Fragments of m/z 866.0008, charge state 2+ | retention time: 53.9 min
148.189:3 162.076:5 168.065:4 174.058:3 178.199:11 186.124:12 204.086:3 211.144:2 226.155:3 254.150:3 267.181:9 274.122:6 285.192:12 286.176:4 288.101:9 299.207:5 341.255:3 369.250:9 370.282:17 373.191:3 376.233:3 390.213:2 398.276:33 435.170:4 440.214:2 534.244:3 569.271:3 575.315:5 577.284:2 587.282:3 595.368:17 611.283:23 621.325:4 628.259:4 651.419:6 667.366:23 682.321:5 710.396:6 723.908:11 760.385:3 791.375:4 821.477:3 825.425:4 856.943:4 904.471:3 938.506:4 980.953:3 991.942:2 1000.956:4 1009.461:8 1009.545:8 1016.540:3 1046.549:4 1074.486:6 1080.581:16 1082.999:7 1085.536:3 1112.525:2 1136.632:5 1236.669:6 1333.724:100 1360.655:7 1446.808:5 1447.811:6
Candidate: GKVLPGVAALDDVRIHA
P(correct): 0.99
PTMs: none | Chemical formula: C77H131N23O22 | Calculated monoisotopic mass: 1729.9839 Da | Precursor error: +1.8 ppm | Matched intensity: 62% | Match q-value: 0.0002 | Observed mass: 1729.987 Da | Order taken from the database: G1-K2, G6-V7, V13-H16
Peak annotations:
y13: 1333.724
b4: 398.276
y13²⁺: 667.366
y5: 595.368
a4: 370.282
y10: 1080.581
b3: 285.192
b2: 186.124
y14²⁺: 723.908
b3-H2O: 267.181
y9: 1009.545
b7: 651.419
y14+i: 1447.811
y12: 1236.669
y6: 710.396
y14: 1446.808
b12: 1136.632
y8: 938.506
y7: 825.425
b16²⁺: 821.477
int KVL: 341.255
int PGV: 254.150
int LP: 211.144

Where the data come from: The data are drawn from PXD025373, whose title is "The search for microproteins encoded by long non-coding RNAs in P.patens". The sample material stems from Physcomitrium patens. The sample: material: gametophore; extract: endogenous peptides. Proteolytic digestion was not part of the sample preparation. Measured on Q Exactive HF (HCD).